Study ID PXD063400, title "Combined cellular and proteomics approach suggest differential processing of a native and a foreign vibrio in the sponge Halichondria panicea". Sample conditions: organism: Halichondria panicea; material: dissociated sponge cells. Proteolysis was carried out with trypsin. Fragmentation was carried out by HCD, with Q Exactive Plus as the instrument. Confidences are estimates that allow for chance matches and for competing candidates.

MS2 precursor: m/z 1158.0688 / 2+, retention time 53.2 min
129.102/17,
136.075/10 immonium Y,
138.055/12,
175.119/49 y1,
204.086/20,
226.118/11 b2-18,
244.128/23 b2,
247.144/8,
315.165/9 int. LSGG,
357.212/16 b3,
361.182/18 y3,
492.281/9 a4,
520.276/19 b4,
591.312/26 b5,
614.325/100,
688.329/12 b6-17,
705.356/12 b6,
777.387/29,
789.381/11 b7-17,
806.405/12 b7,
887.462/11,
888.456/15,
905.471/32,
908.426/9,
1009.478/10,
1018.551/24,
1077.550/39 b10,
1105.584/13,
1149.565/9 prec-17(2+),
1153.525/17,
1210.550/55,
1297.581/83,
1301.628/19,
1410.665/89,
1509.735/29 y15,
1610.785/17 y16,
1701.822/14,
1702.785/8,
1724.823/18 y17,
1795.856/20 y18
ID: KDLYANTALSGGTTMYPGIADR
Certainty: 90%
Mods: none | Chemical formula: C100H159N27O34S | Theoretical neutral mass: 2314.1263 Da | Backbone bonds with an ion: 9 of 21 | Residues whose order the peaks leave open: K1-D2, A8-S10, G11-I19, A20-D21